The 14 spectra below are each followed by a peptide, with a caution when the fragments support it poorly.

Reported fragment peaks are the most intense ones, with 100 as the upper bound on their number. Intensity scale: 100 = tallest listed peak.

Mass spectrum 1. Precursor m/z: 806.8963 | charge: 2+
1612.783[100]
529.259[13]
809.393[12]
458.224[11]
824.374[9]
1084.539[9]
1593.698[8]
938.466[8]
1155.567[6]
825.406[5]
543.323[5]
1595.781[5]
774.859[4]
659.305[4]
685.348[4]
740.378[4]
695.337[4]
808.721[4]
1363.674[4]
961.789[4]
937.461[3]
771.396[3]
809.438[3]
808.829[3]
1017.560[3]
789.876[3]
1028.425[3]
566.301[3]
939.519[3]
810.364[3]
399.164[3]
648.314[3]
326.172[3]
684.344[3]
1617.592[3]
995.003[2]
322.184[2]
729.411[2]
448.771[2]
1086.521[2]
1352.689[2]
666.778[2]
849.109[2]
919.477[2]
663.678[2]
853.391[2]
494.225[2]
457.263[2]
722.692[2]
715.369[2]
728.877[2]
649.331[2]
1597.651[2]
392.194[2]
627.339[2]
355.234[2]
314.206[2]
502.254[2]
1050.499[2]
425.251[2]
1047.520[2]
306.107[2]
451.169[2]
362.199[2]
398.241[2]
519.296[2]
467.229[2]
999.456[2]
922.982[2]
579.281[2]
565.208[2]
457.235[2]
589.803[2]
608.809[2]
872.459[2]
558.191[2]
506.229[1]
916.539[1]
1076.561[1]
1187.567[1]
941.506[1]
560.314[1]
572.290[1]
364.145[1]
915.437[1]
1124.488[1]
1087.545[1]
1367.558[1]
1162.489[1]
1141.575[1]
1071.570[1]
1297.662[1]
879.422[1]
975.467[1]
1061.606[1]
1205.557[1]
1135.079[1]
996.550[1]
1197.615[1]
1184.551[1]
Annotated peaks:
- y3 +TNK, 362.199
- y5 +GF, 566.301
- y6 +E, 695.337
- y7 +E, 824.374
- y8 +L, 937.461
- y9 +F, 1084.539
- y10 +A, 1155.567
- y11 2+ +K[+86.0368], 685.348
- b3 +DQK[+86.0368], 458.224
- b4 +A, 529.259
- b8, 1047.520
- y11-NH3, 1352.689
- y12-H2O 2+, 740.378
- b5-NH3, 659.305
- b6-H2O, 771.396
- b9-H2O, 1086.521
- p, 1612.783
Call: DQK[+86.0368]AFLEEGFTNK
Certainty: 90%
Modifications: hydroxyisobutyrylation on K3

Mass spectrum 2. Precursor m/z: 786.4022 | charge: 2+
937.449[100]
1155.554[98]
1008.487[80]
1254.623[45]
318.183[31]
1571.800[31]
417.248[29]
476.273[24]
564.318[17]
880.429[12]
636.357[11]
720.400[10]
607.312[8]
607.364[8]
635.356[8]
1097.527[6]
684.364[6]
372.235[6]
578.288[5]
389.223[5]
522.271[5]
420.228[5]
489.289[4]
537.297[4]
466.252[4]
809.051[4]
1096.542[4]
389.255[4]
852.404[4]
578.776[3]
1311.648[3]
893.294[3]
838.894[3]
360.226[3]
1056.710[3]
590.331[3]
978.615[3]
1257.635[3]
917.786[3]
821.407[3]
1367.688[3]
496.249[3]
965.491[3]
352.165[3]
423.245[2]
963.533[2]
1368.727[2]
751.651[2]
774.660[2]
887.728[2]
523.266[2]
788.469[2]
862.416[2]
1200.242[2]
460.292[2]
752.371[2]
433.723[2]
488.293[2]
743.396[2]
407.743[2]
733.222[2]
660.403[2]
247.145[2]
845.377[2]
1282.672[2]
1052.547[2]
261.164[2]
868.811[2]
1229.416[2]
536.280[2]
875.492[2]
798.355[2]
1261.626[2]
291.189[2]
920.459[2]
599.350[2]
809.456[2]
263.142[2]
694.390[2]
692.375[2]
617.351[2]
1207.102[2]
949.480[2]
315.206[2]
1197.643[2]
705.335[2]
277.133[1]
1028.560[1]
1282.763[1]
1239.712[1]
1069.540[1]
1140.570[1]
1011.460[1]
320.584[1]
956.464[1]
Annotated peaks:
- y3 +K[+86.0368]DK, 476.273
- y4 +M, 607.312
- y5 +L, 720.400
- y6 +C[+57.0215], 880.429
- y7 +G, 937.449
- y8 +A, 1008.487
- y9 +F, 1155.554
- y9 2+, 578.288
- y10 +V, 1254.623
- y11 +L, 1367.688
- y11 2+, 684.364
- b3 +GFL, 318.183
- b4 +V, 417.248
- b5 +F, 564.318
- b6 +A, 635.356
- b7 +G, 692.375
- b8 +C[+57.0215], 852.404
- b9 +L, 965.491
- b10 +M, 1096.542
- y6-H2O, 862.416
- b6-H2O, 617.351
- a4, 389.255
- a6, 607.364
- p, 1571.800
- int(VF), 247.145
- int(FLV), 360.226
Call: GFLVFAGC[+57.0215]LMK[+86.0368]DK
Certainty: 85%
Modifications: carbamidomethylation on C8 and hydroxyisobutyrylation on K11

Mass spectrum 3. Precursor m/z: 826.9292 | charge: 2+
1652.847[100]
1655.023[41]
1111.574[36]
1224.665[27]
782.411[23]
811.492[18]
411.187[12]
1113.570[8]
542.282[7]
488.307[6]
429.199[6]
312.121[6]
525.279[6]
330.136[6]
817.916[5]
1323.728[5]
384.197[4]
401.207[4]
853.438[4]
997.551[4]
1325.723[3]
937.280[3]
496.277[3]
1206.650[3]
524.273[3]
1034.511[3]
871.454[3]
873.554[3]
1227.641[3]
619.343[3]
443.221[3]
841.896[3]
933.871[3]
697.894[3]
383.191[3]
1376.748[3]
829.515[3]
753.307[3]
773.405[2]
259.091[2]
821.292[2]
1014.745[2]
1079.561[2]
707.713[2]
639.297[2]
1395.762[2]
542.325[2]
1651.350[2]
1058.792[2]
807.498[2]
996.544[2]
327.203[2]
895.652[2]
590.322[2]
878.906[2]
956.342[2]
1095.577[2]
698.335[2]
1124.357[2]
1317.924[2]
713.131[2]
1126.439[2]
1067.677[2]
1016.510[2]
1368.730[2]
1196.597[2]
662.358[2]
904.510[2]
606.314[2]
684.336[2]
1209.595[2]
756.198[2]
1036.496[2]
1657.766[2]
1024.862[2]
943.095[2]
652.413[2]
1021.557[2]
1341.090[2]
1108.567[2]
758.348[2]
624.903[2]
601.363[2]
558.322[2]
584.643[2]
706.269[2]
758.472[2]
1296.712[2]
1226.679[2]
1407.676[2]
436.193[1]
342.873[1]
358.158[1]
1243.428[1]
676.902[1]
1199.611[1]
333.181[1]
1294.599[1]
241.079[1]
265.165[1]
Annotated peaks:
- y4, 488.307
- y5 +M, 619.343
- y6 +Y, 782.411
- y7 +K[+86.0368], 996.544
- y8 +D, 1111.574
- y9 +I, 1224.665
- y10 +V, 1323.728
- y10 2+, 662.358
- y11 2+ +A, 697.894
- b2 +EE, 259.091
- b3 +A, 330.136
- b4 +V, 429.199
- b5 +I, 542.282
- b7 +DK[+86.0368], 871.454
- b8 +Y, 1034.511
- b10 +ME, 1294.599
- b11 +L, 1407.676
- y6-NH3 2+, 383.191
- y9-H2O, 1206.650
- y11-H2O, 1376.748
- b2-H2O, 241.079
- b3-H2O, 312.121
- b4-H2O, 411.187
- b5-H2O, 524.273
- b6-H2O, 639.297
- b7-H2O, 853.438
- b8-H2O, 1016.510
- a4, 401.207
- p-H2O 2+, 817.916
- p, 1652.847
- int(IDK[+86.0368]Y), 606.314
Call: EEAVIDK[+86.0368]YMELVK
Certainty: 90%
Modifications: hydroxyisobutyrylation on K7

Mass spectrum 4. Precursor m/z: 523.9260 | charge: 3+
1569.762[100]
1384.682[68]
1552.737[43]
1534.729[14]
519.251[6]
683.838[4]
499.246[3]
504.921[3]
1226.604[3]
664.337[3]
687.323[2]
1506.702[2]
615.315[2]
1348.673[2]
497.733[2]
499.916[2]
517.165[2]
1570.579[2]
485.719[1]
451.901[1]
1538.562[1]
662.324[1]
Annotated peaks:
- y9, 1226.604
- y10 2+ +T, 664.337
- y11 +G, 1384.682
- y12 3+ +Q, 504.921
- b6, 687.323
- y8-H2O 2+, 497.733
- y11-H2O 2+, 683.838
- p, 1569.762
Call: GQGTK[+86.0368]EYEIHHGK
Certainty: 20%
Other candidates: GQGTKEYEIHHGK[+86.0368], probability 10%

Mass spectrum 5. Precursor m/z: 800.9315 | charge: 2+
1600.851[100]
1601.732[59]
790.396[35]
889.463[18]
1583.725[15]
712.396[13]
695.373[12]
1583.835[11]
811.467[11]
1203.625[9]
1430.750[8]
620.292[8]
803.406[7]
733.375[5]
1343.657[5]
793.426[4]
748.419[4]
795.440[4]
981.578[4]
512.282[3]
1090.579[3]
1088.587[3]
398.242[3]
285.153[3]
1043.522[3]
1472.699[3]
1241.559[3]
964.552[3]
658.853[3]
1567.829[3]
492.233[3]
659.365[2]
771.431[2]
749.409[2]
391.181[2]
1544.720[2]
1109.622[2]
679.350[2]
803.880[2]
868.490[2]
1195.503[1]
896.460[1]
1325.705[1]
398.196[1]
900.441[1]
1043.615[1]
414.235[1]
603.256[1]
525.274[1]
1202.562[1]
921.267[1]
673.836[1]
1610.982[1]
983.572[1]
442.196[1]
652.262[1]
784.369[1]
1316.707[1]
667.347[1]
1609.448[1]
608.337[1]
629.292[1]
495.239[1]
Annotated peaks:
- y3 +DEK, 391.181
- y4 +T, 492.233
- y5 +Q, 620.292
- y6 +I, 733.375
- y7 +G, 790.396
- y8 +V, 889.463
- y10 +NK[+72.0211], 1203.625
- y11 +L, 1316.707
- y11 2+, 658.853
- y12 +N, 1430.750
- b3 +GLN, 285.153
- b4 +L, 398.242
- b5 +N, 512.282
- b6 +K[+72.0211], 712.396
- b7 +V, 811.467
- b8 +G, 868.490
- b9 +I, 981.578
- b10 +Q, 1109.622
- b12 +TD, 1325.705
- y5-NH3, 603.256
- b6-NH3, 695.373
- b9-NH3, 964.552
- p, 1600.851
- int(NK[+72.0211]V), 414.235
Call: GLNLNK[+72.0211]VGIQTDEK
Certainty: 75%

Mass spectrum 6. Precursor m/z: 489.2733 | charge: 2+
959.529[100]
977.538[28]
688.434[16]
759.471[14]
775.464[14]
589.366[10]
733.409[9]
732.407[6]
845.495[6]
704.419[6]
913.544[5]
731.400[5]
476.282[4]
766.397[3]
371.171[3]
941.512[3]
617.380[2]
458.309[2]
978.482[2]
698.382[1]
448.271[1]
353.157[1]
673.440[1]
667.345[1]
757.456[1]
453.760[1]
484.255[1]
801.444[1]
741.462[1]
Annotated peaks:
- y4, 458.309
- y6 +SK[+86.0368], 759.471
- y7 2+ +M[+15.9949], 453.760
- y6-H2O, 741.462
Call: AM[+15.9949]SK[+86.0368]LGLR
Certainty: 40%

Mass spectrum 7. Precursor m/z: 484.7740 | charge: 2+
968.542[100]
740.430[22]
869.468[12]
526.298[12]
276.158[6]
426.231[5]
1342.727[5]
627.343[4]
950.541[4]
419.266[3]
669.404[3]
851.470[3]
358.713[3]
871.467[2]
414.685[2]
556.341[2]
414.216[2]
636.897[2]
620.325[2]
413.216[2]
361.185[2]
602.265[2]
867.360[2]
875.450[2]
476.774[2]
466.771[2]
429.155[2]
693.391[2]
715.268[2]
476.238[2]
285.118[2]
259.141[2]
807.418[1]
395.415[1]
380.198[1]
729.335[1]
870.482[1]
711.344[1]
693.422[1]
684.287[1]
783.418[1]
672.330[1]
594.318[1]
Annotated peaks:
- y2 +EK, 276.158
- y3 +H, 413.216
- y4 +I, 526.298
- y5 +K[+86.0368], 740.430
- y6 +E, 869.468
- b4, 556.341
- b5 +H, 693.391
- y6-H2O, 851.470
- b3-NH3, 426.231
- p, 968.542
Call: VEK[+86.0368]IHEK
Certainty: 90%
Modifications: hydroxyisobutyrylation on K3

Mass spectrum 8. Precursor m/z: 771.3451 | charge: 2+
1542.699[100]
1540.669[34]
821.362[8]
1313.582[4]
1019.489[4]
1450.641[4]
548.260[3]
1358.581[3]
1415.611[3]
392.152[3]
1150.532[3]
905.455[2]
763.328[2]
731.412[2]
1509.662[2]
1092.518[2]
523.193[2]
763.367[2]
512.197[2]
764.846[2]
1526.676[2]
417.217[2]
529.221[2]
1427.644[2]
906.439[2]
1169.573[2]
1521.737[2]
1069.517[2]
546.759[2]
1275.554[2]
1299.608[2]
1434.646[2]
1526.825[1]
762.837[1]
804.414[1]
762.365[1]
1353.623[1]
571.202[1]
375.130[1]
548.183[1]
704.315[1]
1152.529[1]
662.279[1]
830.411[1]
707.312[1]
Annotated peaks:
- y3 +NQR, 417.217
- y4 +M, 548.260
- y7 +EK[+86.0368]Q, 1019.489
- y8 +M, 1150.532
- y9 +Y, 1313.582
- y10 +N, 1427.644
- b3 +NNY, 392.152
- b4 +M, 523.193
- b3-NH3, 375.130
- p-NH3 2+, 762.837
Call: NNYMEK[+86.0368]QMNQR
Certainty: 35%

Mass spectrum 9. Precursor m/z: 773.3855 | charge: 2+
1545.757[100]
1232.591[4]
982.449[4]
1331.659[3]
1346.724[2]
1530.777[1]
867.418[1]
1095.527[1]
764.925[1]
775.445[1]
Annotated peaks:
- y6, 867.418
- y7 +D, 982.449
- y8 +I, 1095.527
- y9 +H, 1232.591
- y10 +V, 1331.659
- p, 1545.757
Call: DVVHIDSEK[+86.0368]DFR
Certainty: 30%

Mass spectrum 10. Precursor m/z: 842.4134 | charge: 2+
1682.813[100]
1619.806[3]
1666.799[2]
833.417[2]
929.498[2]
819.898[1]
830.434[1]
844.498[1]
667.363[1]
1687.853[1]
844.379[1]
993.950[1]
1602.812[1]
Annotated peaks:
- y6, 667.363
- y7 +Y, 830.434
- y8 +V, 929.498
- p-H2O 2+, 833.417
Call: ETM[+15.9949]K[+86.0368]YVYGQHGIR
Certainty: 35%

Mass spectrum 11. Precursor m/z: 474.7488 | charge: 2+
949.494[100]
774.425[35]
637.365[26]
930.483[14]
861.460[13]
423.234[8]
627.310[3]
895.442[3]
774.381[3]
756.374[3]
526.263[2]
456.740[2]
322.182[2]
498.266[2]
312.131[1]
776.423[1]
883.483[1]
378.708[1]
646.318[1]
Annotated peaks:
- y3 +TFR, 423.234
- y4 +K[+86.0368], 637.365
- y5 +H, 774.425
- y6 +S, 861.460
- b3 +SSH, 312.131
- b4 +K[+86.0368], 526.263
- b5 +T, 627.310
- b6 +F, 774.381
- y5-H2O 2+, 378.708
- b6-H2O, 756.374
- a4, 498.266
Call: SSHK[+86.0368]TFR
Certainty: 90%
Modifications: hydroxyisobutyrylation on K4

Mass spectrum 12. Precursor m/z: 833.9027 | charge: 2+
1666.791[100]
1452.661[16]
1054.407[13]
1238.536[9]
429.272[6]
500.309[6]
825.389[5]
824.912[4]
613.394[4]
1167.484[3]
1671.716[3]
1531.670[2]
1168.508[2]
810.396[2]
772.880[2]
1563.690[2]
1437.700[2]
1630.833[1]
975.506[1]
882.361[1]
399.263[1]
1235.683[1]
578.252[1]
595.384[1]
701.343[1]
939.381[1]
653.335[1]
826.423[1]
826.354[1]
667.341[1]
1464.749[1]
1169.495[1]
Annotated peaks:
- y7, 882.361
- y8 +G, 939.381
- y9 +D, 1054.407
- y10 +L, 1167.484
- y11 +A, 1238.536
- y12 +K[+86.0368], 1452.661
- b3 +TIK[+86.0368], 429.272
- b4 +A, 500.309
- b5 +L, 613.394
- b5-H2O, 595.384
- p-NH3 2+, 825.389
- p, 1666.791
- int(IK[+86.0368]A), 399.263
Call: TIK[+86.0368]ALDGDFSEDNR
Certainty: 40%

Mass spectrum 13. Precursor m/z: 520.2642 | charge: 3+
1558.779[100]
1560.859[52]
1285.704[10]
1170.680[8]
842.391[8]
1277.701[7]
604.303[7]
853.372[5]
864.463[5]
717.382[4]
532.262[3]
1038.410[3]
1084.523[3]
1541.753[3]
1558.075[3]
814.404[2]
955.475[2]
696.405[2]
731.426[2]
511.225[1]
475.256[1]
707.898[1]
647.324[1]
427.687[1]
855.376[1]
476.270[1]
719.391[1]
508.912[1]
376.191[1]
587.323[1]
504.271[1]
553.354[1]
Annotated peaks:
- y3 +NSR, 376.191
- y4 +V, 475.256
- y5 +E, 604.303
- y6 +I, 717.382
- y7 +F, 864.463
- b4, 532.262
- b6 +YF, 842.391
- b7 +I, 955.475
- b8 +E, 1084.523
- p, 1558.779
Call: HGK[+72.0211]HYFIEVNSR
Certainty: 35%

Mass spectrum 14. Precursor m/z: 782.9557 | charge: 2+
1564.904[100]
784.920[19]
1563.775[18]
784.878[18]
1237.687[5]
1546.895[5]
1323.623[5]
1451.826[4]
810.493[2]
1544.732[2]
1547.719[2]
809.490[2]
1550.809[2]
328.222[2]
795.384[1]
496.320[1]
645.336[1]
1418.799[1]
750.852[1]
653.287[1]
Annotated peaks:
- y4, 496.320
- y7 +EAI, 809.490
- y12, 1237.687
- y13 +K[+86.0368], 1451.826
- b2 +LK[+86.0368], 328.222
- b13, 1418.799
- p, 1564.904
Call: LK[+86.0368]GSGNLEAIHVIK
Certainty: 40%

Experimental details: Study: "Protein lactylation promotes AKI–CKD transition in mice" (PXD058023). Species sampled: Mus musculus. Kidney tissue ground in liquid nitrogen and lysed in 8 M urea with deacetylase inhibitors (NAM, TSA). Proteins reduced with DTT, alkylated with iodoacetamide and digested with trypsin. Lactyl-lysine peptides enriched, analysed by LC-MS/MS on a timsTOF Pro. Peptides were produced with trypsin as the protease. Recorded on timsTOF Pro. The peak lists were processed by MaxQuant, which moves fragments of known charge to their 1+ m/z.